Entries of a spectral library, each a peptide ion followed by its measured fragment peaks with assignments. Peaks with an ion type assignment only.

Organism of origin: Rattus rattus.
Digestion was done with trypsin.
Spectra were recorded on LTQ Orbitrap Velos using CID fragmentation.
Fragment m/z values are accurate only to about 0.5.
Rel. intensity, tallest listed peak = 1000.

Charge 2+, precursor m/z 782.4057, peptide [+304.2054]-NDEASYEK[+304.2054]
419.25: I = 286 (b1)
451.34: I = 393 (y1)
534.26: I = 1000 (b2)
535.31: I = 269 (b2+i)
580.43: I = 107 (y2)
663.36: I = 410 (b3)
716.46: I = 93 (b4-18)
734.42: I = 317 (b4)
743.52: I = 173 (y3)
803.50: I = 146 (b5-18)
821.41: I = 112 (b5)
830.59: I = 240 (y4)
901.61: I = 302 (y5)
966.57: I = 129 (b6-18)
984.62: I = 195 (b6)
1012.51: I = 238 (y6-18)
1030.60: I = 563 (y6)
1031.66: I = 163 (y6+i)
1113.55: I = 500 (b7)
1114.63: I = 150 (b7+i)
1145.65: I = 217 (y7)
Certainty: 99%

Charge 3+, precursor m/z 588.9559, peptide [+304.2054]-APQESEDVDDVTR
175.11: I = 98 (y1)
276.32: I = 116 (y2)
375.39: I = 146 (y3)
376.33: I = 1000 (b1)
377.41: I = 103 (b1+i)
490.44: I = 188 (y4)
491.56: I = 41 (y4+i)
601.46: I = 57 (b3)
605.45: I = 352 (y5)
606.36: I = 130 (y5+i)
704.55: I = 58 (y6)
730.55: I = 136 (b4)
819.44: I = 179 (y7)
820.49: I = 75 (y7+i)
Certainty: 99%